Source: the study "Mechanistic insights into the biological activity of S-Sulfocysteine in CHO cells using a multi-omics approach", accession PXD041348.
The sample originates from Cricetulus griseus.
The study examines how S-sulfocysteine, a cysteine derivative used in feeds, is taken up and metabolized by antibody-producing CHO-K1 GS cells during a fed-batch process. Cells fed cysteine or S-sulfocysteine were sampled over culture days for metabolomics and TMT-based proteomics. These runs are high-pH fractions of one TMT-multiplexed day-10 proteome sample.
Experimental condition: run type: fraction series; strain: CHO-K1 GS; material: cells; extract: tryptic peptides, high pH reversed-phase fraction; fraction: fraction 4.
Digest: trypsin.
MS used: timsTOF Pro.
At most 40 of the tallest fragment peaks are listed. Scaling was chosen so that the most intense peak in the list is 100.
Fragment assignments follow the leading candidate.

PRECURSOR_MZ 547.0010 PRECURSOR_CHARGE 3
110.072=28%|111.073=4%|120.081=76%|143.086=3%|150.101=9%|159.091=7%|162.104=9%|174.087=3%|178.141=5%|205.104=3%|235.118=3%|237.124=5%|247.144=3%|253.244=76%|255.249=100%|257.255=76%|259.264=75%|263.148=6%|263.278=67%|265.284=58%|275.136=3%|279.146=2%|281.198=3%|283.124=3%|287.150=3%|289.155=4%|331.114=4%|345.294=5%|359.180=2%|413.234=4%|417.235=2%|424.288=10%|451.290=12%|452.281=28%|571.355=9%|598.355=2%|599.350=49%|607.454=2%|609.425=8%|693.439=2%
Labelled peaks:
ion	m/z
F immonium	120.081
b2	599.350
b1	452.281
H immonium	110.072
a1	424.288
a2	571.355
y3	693.439
b4++	417.235
Peptide call: (tmtpro)-FFPHILEK(tmtpro)
P(correct): 90%
Modifications: a TMTpro tag on the N-terminus and a TMTpro tag on K8; Formula: C68[13C]14H125N13[15N]4O17; Monoisotopic mass: 1637.9790 Da; Intensity explained: 26%; Bond coverage: 4 of 7; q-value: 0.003; Precursor neutral mass: 1637.981 Da; Residues whose order the peaks leave open: P3-H4, L6-K8